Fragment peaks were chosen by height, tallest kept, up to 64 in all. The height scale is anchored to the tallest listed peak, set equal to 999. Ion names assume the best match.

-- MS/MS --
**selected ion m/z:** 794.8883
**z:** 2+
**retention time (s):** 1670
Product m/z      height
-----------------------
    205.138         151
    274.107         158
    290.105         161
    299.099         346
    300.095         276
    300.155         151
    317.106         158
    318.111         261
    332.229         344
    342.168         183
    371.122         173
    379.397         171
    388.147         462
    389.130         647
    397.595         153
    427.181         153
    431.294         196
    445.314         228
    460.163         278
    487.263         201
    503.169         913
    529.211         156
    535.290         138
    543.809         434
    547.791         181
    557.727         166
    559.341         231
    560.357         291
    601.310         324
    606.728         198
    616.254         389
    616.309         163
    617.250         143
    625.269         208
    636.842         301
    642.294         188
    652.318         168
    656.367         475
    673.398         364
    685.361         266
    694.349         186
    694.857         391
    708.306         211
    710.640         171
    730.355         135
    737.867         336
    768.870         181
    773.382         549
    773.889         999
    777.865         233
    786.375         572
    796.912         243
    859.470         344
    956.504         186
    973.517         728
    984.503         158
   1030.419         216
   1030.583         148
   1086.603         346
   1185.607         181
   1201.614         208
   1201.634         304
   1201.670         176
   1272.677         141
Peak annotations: 332.229 y3, 445.314 y4, 673.398 y6, 859.470 y7, 973.517 y8, 487.263 y8++, 1086.603 y9, 543.809 y9++, 1201.634 y10, 601.310 y10++, 1272.677 y11, 636.842 y11++, 694.349 y12++, 737.867 y13++, 317.106 b3, 388.147 b4, 503.169 b5, 616.254 b6, 1030.419 b9, 656.367 y6-NH3, 956.504 y8-NH3, 535.290 y9-NH3++, 299.099 b3-H2O, 786.375 p-NH3++, 300.155 int(ADL), 389.130 int(SDAD), 529.211 int(NWNN)
Ranked matches: {"[Carbamyl]-ASDADLNWNNLKGK": "90%"}
PTMs: carbamylation on the N-terminus | Formula: C67H105N21O24 | Theoretical neutral mass: 1587.7641 Da | Mass error: -1.3 ppm | Cleavages seen: 11 of 13 | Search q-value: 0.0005 | Neutral mass: 1587.762 Da

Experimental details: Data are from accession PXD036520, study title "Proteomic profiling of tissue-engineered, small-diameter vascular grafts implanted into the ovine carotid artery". Sample species: Ovis aries. Proteolysis was carried out with trypsin. The mass spectrometer was timsTOF Pro.